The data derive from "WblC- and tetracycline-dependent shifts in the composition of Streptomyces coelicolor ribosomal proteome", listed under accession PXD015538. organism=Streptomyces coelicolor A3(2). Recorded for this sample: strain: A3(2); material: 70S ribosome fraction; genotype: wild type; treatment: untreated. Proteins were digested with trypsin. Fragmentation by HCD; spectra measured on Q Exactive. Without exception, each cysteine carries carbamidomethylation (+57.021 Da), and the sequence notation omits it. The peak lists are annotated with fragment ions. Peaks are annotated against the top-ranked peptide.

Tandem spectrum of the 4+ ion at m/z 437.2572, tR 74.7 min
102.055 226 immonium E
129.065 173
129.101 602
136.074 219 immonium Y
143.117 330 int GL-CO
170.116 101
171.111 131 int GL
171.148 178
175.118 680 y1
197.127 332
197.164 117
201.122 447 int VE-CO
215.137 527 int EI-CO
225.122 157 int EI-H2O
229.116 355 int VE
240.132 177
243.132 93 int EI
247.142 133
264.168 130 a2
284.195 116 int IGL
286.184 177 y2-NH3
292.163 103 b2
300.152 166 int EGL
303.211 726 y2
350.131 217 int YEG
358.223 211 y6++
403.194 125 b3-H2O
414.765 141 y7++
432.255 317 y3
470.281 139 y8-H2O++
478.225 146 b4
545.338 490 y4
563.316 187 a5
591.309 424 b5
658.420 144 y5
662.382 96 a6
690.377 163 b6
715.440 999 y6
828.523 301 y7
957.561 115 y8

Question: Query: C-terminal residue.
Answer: R = arginine.

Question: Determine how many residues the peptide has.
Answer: 15 amino acid residues.

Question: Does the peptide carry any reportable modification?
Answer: No, nothing to report.

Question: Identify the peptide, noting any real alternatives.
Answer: KYEGLVVEIGLLEKR, secure